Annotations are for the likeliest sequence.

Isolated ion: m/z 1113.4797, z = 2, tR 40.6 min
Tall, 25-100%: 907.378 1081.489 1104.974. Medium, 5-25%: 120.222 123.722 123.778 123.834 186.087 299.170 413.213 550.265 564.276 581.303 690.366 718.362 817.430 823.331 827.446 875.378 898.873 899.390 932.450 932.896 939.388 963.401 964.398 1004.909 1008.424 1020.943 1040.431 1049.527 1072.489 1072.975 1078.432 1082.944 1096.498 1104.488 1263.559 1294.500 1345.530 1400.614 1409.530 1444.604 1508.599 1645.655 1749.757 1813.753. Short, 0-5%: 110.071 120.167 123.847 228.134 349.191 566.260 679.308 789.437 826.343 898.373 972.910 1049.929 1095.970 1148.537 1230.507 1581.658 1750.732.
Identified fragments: 349.191: y3 +MAK | 550.265: y5 +SN | 679.308: y6 +E | 826.343: y7 +M[+15.9949] | 963.401: y8 +H | 1078.432: y9 +D | 1294.500: y11 +SE | 1409.530: y12 +D | 1508.599: y13 +V | 1645.655: y14 +H | 823.331: y14^2 | 1813.753: y16 +PA | 907.378: y16^2 | 964.398: y17^2 +N | 1020.943: y18^2 +I | 186.087: b2 +AN | 299.170: b3 +I | 413.213: b4 +N | 581.303: b6 +PA | 718.362: b7 +H | 817.430: b8 +V | 932.450: b9 +D | 1148.537: b11 +SE | 1263.559: b12 +D | 1400.614: b13 +H | 939.388: b17^2 | 1004.909: b18^2 +M | 1040.431: b19^2 +A | 1230.507: y11-CH4SO | 1345.530: y12-CH4SO | 1444.604: y13-CH4SO | 1581.658: y14-CH4SO | 1749.757: y16-CH4SO | 875.378: y16-CH4SO^2 | 898.373: y16-H2O^2 | 564.276: b6-NH3 | 566.260: b11-NH3^2 | 690.366: a7 | 789.437: a8 | 1104.974: precursor-NH3^2 | 228.134: int. NI | 110.071: immonium H | 898.873: y16-H2O^2 M+1
Match: ANINPAHVDSEDHM[+15.9949]ESNMAK
Posterior probability: 0.99
Also possible: nothing close
PTMs: oxidation on M14
Formula: C89H140N28O35S2
Theoretical neutral mass: 2224.9477 Da
Share of listed intensity explained: 63%
Backbone bonds with an ion: 15 of 19
From protein: Elongation factor Ts (tsf, A0A415MTS2)
Protein positions: 226-245
Species: Bacteroides intestinalis

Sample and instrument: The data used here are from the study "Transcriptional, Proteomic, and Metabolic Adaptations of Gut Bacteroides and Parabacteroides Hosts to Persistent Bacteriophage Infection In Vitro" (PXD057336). Proteins were proteolysed with trypsin. The measurements used Orbitrap Exploris 480 as the mass spectrometer and HCD for fragmentation.